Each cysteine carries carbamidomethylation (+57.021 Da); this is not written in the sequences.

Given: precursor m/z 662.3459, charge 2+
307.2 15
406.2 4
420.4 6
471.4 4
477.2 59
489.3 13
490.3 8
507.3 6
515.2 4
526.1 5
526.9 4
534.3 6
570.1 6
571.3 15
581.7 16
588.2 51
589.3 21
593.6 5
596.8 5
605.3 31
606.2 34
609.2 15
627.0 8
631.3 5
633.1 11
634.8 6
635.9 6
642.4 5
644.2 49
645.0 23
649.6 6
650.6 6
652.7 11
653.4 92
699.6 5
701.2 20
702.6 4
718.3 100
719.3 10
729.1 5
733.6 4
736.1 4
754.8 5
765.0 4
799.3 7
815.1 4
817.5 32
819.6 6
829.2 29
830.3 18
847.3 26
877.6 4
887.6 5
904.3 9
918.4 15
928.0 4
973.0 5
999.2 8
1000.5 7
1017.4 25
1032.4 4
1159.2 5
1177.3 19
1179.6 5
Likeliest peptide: GSFNTVIQGLCK
Confidence: high, 99%
Formula: C57H94N16O18S
Calculated monoisotopic mass: 1322.6653 Da
Share of listed intensity explained: 62%
Backbone bonds with an ion: 10 of 11
Protein: Os02g0829800 protein (Os02g0829800, Q6K9T5)
Taxon: Oryza sativa
Neutral mass: 1322.677 Da
Order not shown by the fragments: G1-S2
Annotation:
- 307.2: y2
- 406.2: b4
- 477.2: y4
- 489.3: b5-H2O
- 507.3: b5
- 588.2: b6-H2O or y5-NH3
- 605.3: y5
- 606.2: b6
- 653.4: precursor-H2O 2+
- 701.2: b7-H2O or y6-NH3
- 718.3: y6
- 817.5: y7
- 829.2: b8-H2O
- 847.3: b8
- 904.3: b9
- 918.4: y8
- 1000.5: b10-NH3
- 1017.4: b10
- 1032.4: y9
- 1177.3: b11
- 1179.6: y10

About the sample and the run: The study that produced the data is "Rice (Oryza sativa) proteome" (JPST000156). The sample analysed here came from Oryza sativa. The sample: material: undifferentiated cultured cells; extract: tryptic digest; fraction: IEF fraction 5. The enzyme used for digestion was trypsin. Analysis was carried out on LTQ Orbitrap. Low-resolution MS/MS; allow 0.5 m/z on fragment masses.